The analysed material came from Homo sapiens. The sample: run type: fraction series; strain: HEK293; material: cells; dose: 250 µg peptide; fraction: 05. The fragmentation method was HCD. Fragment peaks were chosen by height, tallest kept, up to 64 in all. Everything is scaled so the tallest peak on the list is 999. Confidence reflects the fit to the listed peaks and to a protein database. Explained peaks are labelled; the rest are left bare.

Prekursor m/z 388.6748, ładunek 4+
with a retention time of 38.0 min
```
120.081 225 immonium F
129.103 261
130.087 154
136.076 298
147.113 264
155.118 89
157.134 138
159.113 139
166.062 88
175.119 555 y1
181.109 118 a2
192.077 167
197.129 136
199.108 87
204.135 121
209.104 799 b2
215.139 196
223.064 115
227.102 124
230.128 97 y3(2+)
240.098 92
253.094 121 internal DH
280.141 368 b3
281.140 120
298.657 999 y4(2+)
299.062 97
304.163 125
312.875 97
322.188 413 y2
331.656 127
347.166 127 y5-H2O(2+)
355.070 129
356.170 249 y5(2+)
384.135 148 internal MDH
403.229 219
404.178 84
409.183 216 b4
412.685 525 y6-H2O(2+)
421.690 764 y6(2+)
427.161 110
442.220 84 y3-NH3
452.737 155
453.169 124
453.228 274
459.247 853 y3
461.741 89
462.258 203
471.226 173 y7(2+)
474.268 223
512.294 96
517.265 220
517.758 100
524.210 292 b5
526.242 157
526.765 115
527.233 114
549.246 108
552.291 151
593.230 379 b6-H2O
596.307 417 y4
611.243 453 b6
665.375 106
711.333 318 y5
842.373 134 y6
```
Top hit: AHAEDSVMDHHFR
Assignment confidence: secure, 99%
Modified residues: none; Monoisotopic mass: 1550.6685 Da; Explained intensity: 60%; Cleavages seen: 11 of 12; From protein: SERPINE1 mRNA-binding protein 1 (SERBP1, Q8NC51); Taxon: Homo sapiens; Residues the ladder does not order: A1-H2